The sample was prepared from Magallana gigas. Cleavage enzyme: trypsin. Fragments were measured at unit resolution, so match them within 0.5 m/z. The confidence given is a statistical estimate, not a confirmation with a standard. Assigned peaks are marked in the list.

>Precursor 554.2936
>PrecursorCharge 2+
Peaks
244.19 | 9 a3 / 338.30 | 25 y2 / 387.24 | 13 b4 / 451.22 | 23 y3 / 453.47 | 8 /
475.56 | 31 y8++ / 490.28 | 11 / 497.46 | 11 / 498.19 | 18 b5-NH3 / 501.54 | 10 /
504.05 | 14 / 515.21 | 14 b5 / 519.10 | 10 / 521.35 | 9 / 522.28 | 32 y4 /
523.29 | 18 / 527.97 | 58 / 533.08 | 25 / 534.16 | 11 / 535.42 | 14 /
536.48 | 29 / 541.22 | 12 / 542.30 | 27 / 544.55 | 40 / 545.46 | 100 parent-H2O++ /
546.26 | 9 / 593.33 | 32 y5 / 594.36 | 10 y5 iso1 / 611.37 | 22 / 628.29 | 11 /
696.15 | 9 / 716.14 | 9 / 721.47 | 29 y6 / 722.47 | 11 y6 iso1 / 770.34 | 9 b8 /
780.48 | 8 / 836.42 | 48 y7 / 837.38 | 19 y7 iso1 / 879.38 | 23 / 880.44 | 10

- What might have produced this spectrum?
  TGIDQAALYR
Confidence: 0.99

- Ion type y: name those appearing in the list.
  y2, y3, y4, y5, y6, y7 and y8.

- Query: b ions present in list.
  b4, b5 and b8.